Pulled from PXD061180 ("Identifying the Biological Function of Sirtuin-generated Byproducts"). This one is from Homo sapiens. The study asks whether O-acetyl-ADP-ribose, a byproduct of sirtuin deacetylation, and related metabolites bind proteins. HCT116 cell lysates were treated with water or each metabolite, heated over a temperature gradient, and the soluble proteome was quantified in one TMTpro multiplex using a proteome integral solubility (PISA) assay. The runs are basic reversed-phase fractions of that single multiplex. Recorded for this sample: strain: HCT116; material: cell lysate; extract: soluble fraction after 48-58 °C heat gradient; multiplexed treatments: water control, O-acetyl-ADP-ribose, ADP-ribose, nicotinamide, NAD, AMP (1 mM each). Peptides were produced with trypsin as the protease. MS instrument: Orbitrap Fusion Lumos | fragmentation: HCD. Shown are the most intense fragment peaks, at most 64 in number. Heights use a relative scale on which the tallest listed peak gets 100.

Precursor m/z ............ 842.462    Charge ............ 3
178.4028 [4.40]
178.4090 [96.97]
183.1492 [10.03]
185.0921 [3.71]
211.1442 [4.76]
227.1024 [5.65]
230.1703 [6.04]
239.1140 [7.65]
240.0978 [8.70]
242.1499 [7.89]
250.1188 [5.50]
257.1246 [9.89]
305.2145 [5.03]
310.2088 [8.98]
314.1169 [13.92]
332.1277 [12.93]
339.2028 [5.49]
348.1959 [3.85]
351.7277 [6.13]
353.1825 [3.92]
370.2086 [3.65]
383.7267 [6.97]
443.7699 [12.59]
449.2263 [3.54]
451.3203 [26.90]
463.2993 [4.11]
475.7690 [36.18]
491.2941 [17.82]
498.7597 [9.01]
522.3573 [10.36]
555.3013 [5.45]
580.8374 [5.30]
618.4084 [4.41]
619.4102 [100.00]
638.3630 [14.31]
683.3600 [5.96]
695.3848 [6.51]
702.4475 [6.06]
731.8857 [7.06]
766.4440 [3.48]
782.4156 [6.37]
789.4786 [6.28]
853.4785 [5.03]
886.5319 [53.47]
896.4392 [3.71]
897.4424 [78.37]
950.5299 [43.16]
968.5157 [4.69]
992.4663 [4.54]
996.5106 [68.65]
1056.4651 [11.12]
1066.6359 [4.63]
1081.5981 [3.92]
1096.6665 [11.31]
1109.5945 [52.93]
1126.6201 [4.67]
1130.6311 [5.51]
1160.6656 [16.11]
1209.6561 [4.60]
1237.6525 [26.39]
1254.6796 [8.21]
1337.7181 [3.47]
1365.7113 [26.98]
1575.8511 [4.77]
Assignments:
y1 +K(+304.21): 451.3203
y2 +A: 522.3573
y3 +P: 619.4102
y3 2+: 310.2088
y4 +M(+15.99): 766.4440
y4 2+: 383.7267
y5 +S: 853.4785
y6 +P: 950.5299
y6 2+: 475.7690
y8 +PL: 1160.6656
y8 2+: 580.8374
b1 +(+304.21)-W: 491.2941
b2 +F: 638.3630
b3 +G: 695.3848
b4 +S: 782.4156
b5 +D: 897.4424
b6 +V: 996.5106
b7 +L: 1109.5945
b8 +Q: 1237.6525
b9 +Q: 1365.7113
b11 +PL: 1575.8511
y4-CH4SO: 702.4475
y4-CH4SO 2+: 351.7277
y5-CH4SO: 789.4786
y6-CH4SO: 886.5319
y6-CH4SO 2+: 443.7699
y8-CH4SO: 1096.6665
a1: 463.2993
a6: 968.5157
a7: 1081.5981
a8: 1209.6561
a9: 1337.7181
int PL-CO: 183.1492
int PS: 185.0921
int PL: 211.1442
int LQ: 242.1499
int QQ: 257.1246
int PSM(+15.99)-H2O: 314.1169
int PSM(+15.99): 332.1277
int QPL: 339.2028
int LQQ: 370.2086
tag ion: 305.2145
Putative peptide: (+304.21)-WFGSDVLQQPLPSM(+15.99)PAK(+304.21) [99%]
Calculated monoisotopic mass: 2524.3645 Da; Share of listed intensity explained: 78%; Bonds covered: 15 of 16; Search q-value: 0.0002; Precursor neutral mass: 2524.364 Da